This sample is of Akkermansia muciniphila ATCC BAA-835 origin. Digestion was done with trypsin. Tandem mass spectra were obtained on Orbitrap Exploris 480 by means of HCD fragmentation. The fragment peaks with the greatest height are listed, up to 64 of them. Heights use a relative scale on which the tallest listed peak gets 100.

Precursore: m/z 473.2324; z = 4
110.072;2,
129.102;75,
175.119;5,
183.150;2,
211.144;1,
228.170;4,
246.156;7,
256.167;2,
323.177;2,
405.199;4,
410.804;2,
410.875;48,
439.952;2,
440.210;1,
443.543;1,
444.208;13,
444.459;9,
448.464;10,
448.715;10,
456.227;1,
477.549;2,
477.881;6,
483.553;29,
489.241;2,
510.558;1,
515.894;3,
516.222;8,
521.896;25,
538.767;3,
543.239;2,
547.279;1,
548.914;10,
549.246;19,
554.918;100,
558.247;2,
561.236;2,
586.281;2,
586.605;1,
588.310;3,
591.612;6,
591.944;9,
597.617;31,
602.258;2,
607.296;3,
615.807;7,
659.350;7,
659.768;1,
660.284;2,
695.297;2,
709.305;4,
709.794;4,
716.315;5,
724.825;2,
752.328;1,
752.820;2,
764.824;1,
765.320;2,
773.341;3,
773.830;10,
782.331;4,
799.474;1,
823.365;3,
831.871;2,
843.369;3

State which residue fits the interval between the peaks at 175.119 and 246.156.
Between the peaks lies a gap of 71.037, matching alanine (A), for which the residue mass is 71.037.

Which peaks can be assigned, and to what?
110.072 -> immonium H; 175.119 -> y1; 211.144 -> b2-17; 228.170 -> b2; 246.156 -> y2; 323.177 -> y5(2+); 410.875 -> y9(3+); 448.464 -> y14(4+); 448.715 -> y14(4+) M+1; 483.553 -> y11(3+); 489.241 -> y4; 521.896 -> y12(3+); 538.767 -> y8-17(2+); 547.279 -> y8(2+); 554.918 -> y13(3+); 597.617 -> y14(3+); 607.296 -> y9-17(2+); 615.807 -> y9(2+); 716.315 -> y11-17(2+); 724.825 -> y11(2+); 773.341 -> y12-18(2+); 773.830 -> y12-17(2+); 823.365 -> y13-17(2+); 831.871 -> y13(2+)

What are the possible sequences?
  VKVDCDHYRERNEAR (very high)